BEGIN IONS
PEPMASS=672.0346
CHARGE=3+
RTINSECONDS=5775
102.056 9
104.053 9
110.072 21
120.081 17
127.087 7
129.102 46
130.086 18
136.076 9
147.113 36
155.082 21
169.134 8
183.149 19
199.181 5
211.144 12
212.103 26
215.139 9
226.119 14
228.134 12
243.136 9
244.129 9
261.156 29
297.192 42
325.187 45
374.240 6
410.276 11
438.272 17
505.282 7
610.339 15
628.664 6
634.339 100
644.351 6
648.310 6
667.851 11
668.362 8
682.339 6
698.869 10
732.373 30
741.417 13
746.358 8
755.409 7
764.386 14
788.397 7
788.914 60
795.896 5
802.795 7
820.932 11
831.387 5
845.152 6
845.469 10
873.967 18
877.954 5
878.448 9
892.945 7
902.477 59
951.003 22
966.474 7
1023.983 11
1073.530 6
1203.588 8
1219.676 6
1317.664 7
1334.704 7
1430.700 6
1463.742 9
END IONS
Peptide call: IPGGIIEDSCVLRGVMINK (confidence 0.99)
Modified residues: none
Elemental formula: C87H152N24O26S2
Precursor mass error: +3.4 ppm
Explained intensity: 77%
Bond coverage: 12 of 18
Order not shown by the fragments: S9-V15
Annotated peaks:
y18^3	634.339
y14^2	788.914
y17^2	902.477
y1-18	129.102
b4	325.187
a4	297.192
y1	147.113
y13^2	732.373
y2	261.156
PGG internal	212.103
y18^2	951.003
PG internal	155.082
a2	183.149
y1-17	130.086
y16^2	873.967
b5	438.272
y11^2	610.339
IN internal	228.134
b2	211.144
y12^2	667.851
a5	410.276
b16^2	820.932
y2-17	244.129
imm(M)	104.053
IE-28 internal	215.139
imm(E)	102.056
y13	1463.742
IE internal	243.136
b13-18^2	668.362
y12-17	1317.664
y12	1334.704
y4	505.282
PG-28 internal	127.087
b15^2	755.409
y3	374.240
y6-17	644.351
y11	1219.676

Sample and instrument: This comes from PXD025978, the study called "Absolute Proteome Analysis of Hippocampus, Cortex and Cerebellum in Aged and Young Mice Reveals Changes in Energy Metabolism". The sample analysed here came from Mus musculus. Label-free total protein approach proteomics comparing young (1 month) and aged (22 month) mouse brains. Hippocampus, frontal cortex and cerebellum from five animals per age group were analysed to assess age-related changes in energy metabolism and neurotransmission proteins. Sample details: strain: C57BL/10J; extract: SDS lysate, MED FASP LysC and trypsin digest. enzyme=trypsin. Which instrument and fragmentation? Q Exactive HF and HCD.